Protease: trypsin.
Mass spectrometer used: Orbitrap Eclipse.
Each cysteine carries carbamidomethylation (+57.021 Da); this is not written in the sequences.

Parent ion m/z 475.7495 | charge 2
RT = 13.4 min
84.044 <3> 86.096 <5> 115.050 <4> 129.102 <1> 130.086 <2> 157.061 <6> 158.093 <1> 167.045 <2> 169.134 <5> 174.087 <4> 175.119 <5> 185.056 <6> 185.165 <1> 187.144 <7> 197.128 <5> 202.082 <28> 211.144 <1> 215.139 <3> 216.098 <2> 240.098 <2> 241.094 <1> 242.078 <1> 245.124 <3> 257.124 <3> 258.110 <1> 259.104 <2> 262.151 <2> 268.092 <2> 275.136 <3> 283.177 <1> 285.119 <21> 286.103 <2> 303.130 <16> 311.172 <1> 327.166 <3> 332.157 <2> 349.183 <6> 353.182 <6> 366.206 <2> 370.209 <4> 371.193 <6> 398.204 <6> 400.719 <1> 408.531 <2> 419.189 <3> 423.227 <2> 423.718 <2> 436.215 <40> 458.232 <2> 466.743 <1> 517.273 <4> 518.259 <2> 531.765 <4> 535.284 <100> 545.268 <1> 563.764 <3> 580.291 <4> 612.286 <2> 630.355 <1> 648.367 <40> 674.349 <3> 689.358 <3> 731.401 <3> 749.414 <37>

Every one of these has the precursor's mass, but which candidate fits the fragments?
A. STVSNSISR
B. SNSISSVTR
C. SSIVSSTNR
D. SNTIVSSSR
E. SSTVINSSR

D, that is, SNTIVSSSR.

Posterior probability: 99%
Assignments: y1 175.12, y2 262.15, y3 349.18, y4 436.22, y5 535.28, y6 648.37, y7 749.41, b2 202.08, b3 303.13, y1-NH3 158.09, y2-NH3 245.12, y3-NH3 332.16, y4-NH3 419.19, y5-H2O 517.27, y5-NH3 518.26, y6-H2O 630.36, y7-H2O 731.40, y7-H2O++ 366.21, y8-H2O++ 423.23, y8-NH3++ 423.72, b2-NH3 185.06, b3-H2O 285.12, b3-NH3 286.10, b4-H2O 398.20, a2 174.09, a3 275.14, parent-H2O++ 466.74, internal TI-CO 187.14, internal TI-H2O 197.13, internal TI 215.14, internal NT 216.10, L/I immonium 86.10